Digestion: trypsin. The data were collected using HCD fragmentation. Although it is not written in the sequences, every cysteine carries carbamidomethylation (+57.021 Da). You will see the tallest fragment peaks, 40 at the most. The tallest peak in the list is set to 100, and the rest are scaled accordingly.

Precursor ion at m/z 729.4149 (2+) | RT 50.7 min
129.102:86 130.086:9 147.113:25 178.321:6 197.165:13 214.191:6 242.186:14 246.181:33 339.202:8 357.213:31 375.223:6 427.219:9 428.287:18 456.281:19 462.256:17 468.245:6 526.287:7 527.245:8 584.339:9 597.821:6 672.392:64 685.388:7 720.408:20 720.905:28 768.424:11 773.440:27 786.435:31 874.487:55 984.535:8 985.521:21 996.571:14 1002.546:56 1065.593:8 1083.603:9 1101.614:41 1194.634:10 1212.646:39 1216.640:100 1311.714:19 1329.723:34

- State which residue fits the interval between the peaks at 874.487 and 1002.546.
  gap=128.059; residue=glutamine (Q); residue mass=128.059

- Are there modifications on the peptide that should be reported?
  No modifications to list.

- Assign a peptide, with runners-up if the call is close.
  KIDVQTTPLSEVK (almost certain)

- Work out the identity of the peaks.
  y1-H2O at 129.102 | y1-NH3 at 130.086 | y1 at 147.113 | a2 at 214.191 | b2 at 242.186 | y2 at 246.181 | b3-H2O at 339.202 | b3 at 357.213 | y3 at 375.223 | internal PLSE at 427.219 | a4 at 428.287 | b4 at 456.281 | y4 at 462.256 | internal PLSEV at 526.287 | b5 at 584.339 | b11-H2O^2 at 597.821 | y6 at 672.392 | b6 at 685.388 | prec-H2O^2 at 720.408 | prec-NH3^2 at 720.905 | b7-H2O at 768.424 | y7 at 773.440 | b7 at 786.435 | y8 at 874.487 | y9-H2O at 984.535 | y9-NH3 at 985.521 | b9 at 996.571 | y9 at 1002.546 | b10-H2O at 1065.593 | b10 at 1083.603 | y10 at 1101.614 | b11-H2O at 1194.634 | b11 at 1212.646 | y11 at 1216.640 | b12 at 1311.714 | y12 at 1329.723

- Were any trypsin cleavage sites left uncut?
  The peptide has 1, after K1.

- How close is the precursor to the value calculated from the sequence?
  The theoretical m/z is 729.4141, which gives an error of +1.1 ppm.